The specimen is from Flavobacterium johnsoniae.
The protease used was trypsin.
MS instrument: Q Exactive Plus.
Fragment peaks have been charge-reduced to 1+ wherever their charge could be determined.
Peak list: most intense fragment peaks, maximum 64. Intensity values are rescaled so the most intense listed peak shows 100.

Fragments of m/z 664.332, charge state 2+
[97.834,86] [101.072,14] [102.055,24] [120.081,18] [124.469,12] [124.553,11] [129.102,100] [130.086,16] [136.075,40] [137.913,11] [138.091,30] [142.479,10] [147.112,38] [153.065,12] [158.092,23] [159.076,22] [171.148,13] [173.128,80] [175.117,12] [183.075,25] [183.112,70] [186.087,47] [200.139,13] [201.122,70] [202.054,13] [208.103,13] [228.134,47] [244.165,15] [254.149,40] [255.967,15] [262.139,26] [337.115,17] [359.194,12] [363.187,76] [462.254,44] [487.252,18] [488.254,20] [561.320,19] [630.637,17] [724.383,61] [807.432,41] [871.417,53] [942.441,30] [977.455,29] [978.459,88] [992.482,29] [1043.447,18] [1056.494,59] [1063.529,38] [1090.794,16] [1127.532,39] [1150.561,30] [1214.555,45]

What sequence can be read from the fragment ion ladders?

The precursor ion (m/z 664.332, charge 2+) has a neutral mass of 1326.649 Da.

y-ion series, C-terminus onward, starting at 19.018 (water plus a proton):
y1 147.112: +128.094 = K
y2 262.139: +115.027 = D
y3 363.187: +101.048 = T
y4 462.254: +99.067 = V
y5 561.320: +99.066 = V
y6 724.383: +163.063 = Y
y7 871.417: +147.034 = M(+15.99)
y8 942.441: +71.024 = A
y9 1056.494: +114.053 = N
y10 1127.532: +71.038 = A
y11 1214.555: +87.023 = S
Whole peptide (MH+) minus the last y ion: 113.10 = L/I

Answer: the peptide is ISANAM[Oxidation]YVVTDK, with calculated mass 1326.649 Da. Note that the steps do not separate L from I.

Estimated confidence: 0.99
Ion assignments:
y1-H2O 129.102
a2 173.128
y3 363.187
b2 201.122
b2-H2O 183.112
y6 724.383
y9 1056.494
y7 871.417
internal AN 186.087
y11 1214.555
y4 462.254
b3-H2O 254.149
Y immonium 136.075
y10 1127.532
y10-CH4SO 1063.529
y1 147.112
y8 942.441
y11-CH4SO 1150.561
y2 262.139
internal AN-CO 158.092
internal SA 159.076
y5 561.320
y1-NH3 130.086
a3 244.165